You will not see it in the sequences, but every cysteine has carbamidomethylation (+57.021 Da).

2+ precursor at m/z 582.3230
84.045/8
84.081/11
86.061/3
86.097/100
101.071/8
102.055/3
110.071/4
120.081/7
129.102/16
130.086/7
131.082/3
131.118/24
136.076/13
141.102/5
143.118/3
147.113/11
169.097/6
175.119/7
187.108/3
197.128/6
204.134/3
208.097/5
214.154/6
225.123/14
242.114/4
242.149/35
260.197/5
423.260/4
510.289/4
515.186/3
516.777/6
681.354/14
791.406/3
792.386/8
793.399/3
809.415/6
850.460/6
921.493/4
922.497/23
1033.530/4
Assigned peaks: 147.113 (y1) | 260.197 (y2) | 423.260 (y3) | 510.289 (y4) | 681.354 (y6) | 809.415 (y7) | 922.497 (y8) | 242.149 (b2) | 129.102 (y1-18) | 130.086 (y1-17) | 791.406 (y7-18) | 792.386 (y7-17) | 1033.530 (y9-17) | 516.777 (y9-18^2+) | 225.123 (b2-17) | 214.154 (a2) | 84.045 (imm(Q-17)) | 84.081 (imm(K-17)) | 86.097 (imm(L/I)) | 101.071 (imm(Q)) | 136.076 (imm(Y))
ID: IQLQGNSYLK (99%)
Mass error: -2.7 ppm
Matched intensity: 75%
Bond coverage: 7 of 9
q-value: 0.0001
Protein match: peptidylprolyl isomerase (PTTT1_LOCUS21879, A0A8J9T5A8)
Residues: 120-129
Precursor neutral mass: 1162.631 Da

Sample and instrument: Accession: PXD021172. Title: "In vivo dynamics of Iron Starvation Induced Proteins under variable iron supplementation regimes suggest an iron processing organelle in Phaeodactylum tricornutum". This sample is of Phaeodactylum tricornutum origin. Sample details: material: cells. The digesting enzyme was trypsin. These spectra were measured on Q Exactive Plus.